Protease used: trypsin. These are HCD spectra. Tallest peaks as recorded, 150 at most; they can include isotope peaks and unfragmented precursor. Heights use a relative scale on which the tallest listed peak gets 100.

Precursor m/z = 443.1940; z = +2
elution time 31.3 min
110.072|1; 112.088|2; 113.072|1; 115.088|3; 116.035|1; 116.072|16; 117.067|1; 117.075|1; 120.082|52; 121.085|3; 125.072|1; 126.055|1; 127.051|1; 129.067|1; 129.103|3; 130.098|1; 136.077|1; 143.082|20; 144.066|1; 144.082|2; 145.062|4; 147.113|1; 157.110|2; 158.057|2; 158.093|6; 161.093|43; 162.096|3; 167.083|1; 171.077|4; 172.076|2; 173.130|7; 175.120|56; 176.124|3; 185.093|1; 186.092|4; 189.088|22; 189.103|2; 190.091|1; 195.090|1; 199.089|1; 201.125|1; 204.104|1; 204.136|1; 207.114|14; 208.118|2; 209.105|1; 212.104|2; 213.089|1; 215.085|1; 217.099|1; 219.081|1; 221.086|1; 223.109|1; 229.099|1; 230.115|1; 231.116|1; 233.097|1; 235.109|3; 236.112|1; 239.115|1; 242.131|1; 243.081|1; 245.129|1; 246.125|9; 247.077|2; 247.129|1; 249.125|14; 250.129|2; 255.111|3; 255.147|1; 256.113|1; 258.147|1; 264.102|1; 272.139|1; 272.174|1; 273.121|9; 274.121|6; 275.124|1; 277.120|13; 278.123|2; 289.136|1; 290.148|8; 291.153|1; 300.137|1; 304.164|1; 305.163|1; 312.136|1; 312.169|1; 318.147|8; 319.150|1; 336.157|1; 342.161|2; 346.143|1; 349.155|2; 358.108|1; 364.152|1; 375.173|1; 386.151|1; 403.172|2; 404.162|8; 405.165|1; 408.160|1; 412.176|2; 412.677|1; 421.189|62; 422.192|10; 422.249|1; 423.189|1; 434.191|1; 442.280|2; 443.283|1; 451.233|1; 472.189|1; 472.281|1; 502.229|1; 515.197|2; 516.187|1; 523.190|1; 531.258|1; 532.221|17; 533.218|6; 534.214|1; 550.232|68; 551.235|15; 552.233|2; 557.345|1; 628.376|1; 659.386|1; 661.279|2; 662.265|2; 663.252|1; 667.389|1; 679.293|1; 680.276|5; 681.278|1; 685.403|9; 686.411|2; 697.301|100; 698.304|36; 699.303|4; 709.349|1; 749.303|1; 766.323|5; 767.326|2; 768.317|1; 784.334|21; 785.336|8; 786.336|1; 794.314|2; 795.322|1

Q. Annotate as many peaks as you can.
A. 175.120: y1 | 290.148: y2 | 421.189: y3 | 550.232: y4 | 697.301: y5 | 349.155: y5^2 | 784.334: y6 | 189.088: b2 | 336.157: b3 | 157.110: y1-18 | 158.093: y1-17 | 272.139: y2-18 | 273.121: y2-17 | 404.162: y3-17 | 532.221: y4-18 | 679.293: y5-18 | 680.276: y5-17 | 766.323: y6-18 | 171.077: b2-18 | 318.147: b3-18 | 161.093: a2 | 434.191: precursor-18^2 | 207.114: int(SF-28) | 217.099: int(SF-18) | 219.081: int(MD-28) | 235.109: int(SF) | 247.077: int(MD) | 249.125: int(FE-28) | 277.120: int(FE) | 346.143: int(SFE-18) | 364.152: int(SFE) | 408.160: int(FEM) | 523.190: int(FEMD) | 112.088: imm. R-17 | 120.082: imm. F | 121.085: imm. F iso1 | 162.096: a2 iso1 | 176.124: y1 iso1 | 190.091: b2 iso1 | 208.118: int(SF-28) iso1 | 236.112: int(SF) iso1 | 250.129: int(FE-28) iso1 | 278.123: int(FE) iso1 | 291.153: y2 iso1 | 319.150: b3-18 iso1 | 405.165: y3-17 iso1 | 422.192: y3 iso1 | 551.235: y4 iso1 | 552.233: y4 iso2 | 681.278: y5-17 iso1 | 698.304: y5 iso1 | 699.303: y5 iso2 | 767.326: y6-18 iso1 | 785.336: y6 iso1 | 786.336: y6 iso2

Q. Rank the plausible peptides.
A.
#1 TSFEMDR, 99%